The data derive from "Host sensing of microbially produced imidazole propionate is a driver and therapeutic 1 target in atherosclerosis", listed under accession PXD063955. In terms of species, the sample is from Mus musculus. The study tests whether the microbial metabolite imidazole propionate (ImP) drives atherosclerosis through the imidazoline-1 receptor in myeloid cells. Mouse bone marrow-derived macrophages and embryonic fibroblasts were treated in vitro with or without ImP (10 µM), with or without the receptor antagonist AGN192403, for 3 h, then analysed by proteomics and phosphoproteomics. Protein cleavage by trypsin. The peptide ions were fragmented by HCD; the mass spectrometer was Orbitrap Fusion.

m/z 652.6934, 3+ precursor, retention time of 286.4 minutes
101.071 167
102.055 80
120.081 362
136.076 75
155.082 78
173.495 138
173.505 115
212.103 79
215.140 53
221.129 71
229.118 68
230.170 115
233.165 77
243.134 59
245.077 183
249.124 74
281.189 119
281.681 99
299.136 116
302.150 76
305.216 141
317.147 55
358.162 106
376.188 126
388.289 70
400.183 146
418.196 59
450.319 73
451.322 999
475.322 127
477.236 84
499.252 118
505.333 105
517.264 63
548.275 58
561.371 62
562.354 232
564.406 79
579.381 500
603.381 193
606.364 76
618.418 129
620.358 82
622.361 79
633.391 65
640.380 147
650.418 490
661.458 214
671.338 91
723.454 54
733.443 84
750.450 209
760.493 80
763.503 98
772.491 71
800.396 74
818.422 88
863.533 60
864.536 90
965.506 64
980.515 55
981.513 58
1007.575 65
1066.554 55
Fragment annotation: 451.322 -> y1 | 579.381 -> y2 | 650.418 -> y3 | 763.503 -> y4 | 1007.575 -> y6 | 317.147 -> b3 | 418.196 -> b4 | 517.264 -> b5 | 561.371 -> y2-18 | 562.354 -> y2-17 | 281.681 -> y2-17^2+ | 633.391 -> y3-17 | 299.136 -> b3-18 | 400.183 -> b4-18 | 499.252 -> b5-18 | 671.338 -> b7-18 | 215.140 -> int(EL-28) | 221.129 -> int(TF-28) | 229.118 -> int(LD) | 243.134 -> int(EL) | 245.077 -> int(DE) | 249.124 -> int(TF) | 358.162 -> int(LDE) | 376.188 -> int(FLD) | 477.236 -> int(TFLD) | 101.071 -> Imm-Q | 102.055 -> Imm-E | 120.081 -> Imm-F | 305.216 -> tag ion
Ranked matches:
* TSQTVATFLDELAQK(tmtpro) (secure)
Formula: C80[13C]7H143N19[15N]2O29; Calculated mass: 1955.0536 Da; Bonds covered: 8 of 14; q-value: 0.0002; Source protein: Thimet oligopeptidase (Thop1, Q8C1A5); Organism: Mus musculus